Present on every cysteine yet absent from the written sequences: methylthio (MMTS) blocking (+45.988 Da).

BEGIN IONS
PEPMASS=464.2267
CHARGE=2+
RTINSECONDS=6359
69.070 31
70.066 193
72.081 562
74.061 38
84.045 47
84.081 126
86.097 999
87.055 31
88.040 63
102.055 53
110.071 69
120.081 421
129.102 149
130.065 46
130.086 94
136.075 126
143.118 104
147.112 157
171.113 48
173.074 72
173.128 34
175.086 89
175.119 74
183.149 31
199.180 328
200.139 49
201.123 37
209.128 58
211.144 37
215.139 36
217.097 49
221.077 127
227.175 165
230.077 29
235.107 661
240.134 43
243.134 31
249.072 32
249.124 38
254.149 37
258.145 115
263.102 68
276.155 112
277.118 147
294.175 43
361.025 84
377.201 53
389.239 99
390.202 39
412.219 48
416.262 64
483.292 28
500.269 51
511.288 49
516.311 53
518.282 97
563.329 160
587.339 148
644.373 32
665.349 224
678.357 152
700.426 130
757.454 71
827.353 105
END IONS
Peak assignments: 147.112 y1 +K, 276.155 y2 +E, 389.239 y3 +I, 518.282 y4 +E, 665.349 y5 +F, 263.102 b2 +DF, 129.102 y1-H2O, 130.086 y1-NH3, 258.145 y2-H2O, 500.269 y4-H2O, 88.040 a1, 235.107 a2, 215.139 int. EI-CO, 243.134 int. EI, 249.124 int. FE-CO, 277.118 int. FE, 390.202 int. FEI, 84.045 E-H2O immonium, 84.081 K-NH3 immonium, 86.097 L/I immonium, 102.055 E immonium, 120.081 F immonium
Best hit: DFFEIEK (firm)
Error: +0.3 ppm
Explained intensity: 50%
Protein: Inhibitory regulator protein IRA2 (IRA2, P19158)
Position in protein: 1779-1785
Neutral mass: 926.439 Da
Residues the ladder does not order: D1-F2

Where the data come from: Sample: Saccharomyces cerevisiae. Sample details: material: whole cell lysate, affinity pulldown eluate; medium: YPD; time: mid-exponential phase. Cleaved with trypsin. Instrument: Q Exactive.